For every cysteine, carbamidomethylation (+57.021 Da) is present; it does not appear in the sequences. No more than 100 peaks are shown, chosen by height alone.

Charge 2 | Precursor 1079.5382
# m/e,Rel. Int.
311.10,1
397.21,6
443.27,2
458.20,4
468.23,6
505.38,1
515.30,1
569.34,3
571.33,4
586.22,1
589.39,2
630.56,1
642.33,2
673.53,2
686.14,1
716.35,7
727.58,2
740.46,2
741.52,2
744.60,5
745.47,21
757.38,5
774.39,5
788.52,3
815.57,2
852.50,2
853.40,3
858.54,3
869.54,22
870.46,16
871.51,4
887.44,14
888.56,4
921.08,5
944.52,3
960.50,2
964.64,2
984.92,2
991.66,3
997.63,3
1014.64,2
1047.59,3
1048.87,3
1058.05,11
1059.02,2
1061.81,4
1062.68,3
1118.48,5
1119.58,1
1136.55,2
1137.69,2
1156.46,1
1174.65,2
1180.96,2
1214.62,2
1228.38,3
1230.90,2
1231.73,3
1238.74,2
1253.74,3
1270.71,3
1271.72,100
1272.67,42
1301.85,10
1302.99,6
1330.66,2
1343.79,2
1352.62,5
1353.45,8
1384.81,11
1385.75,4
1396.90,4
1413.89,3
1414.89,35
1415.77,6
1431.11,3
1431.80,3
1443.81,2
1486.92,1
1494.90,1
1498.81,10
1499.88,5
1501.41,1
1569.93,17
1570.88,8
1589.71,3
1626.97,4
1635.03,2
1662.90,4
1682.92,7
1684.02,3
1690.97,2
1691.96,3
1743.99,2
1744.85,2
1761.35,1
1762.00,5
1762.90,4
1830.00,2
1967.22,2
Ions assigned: 397.21 is y3, 458.20 is b4-18, 468.23 is y4, 569.34 is y5, 571.33 is b5-18, 589.39 is b5, 642.33 is b6-18, 716.35 is y6, 757.38 is b7-17, 774.39 is b7, 815.57 is y7, 869.54 is b8-18, 887.44 is b8, 888.56 is b8 M+1, 944.52 is y8, 1174.65 is y10, 1214.62 is b11, 1253.74 is y11-18, 1271.72 is y11, 1272.67 is y11 M+1, 1343.79 is b12, 1384.81 is y12, 1385.75 is y12 M+1, 1498.81 is y13, 1499.88 is y13 M+1, 1569.93 is y14, 1570.88 is y14 M+1, 1589.71 is b14, 1662.90 is a15, 1682.92 is y15, 1684.02 is y15 M+1, 1762.00 is b16, 1762.90 is b16 M+1, 1830.00 is y16
Likeliest peptide: EQAFIANIPTEEVFTAPDR(+10)
Estimated confidence: almost certain, 99%
Modifications: a heavy SILAC label on R19; Formula: C90[13C]6H146N20[15N]4O32; Theoretical neutral mass: 2157.0618 Da; Intensity explained: 56%; Bond coverage: 13 of 18; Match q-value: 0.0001; Organism: Staphylococcus aureus; Measured neutral mass: 2157.062 Da; Residues whose order the peaks leave open: E1-A3, T10-E11, P17-R19

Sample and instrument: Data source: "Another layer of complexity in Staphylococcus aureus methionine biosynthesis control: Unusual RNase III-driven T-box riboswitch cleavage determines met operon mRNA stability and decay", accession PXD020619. Sample source (organism): Staphylococcus aureus subsp. aureus str. Newman. Recorded for this sample: strain: Newman; material: cells; medium: chemically defined medium without methionine; treatment: methionine addition after methionine deprivation; dose: 10 mM methionine. Protein digestion was performed with trypsin. Fragment tolerance: 0.5 m/z.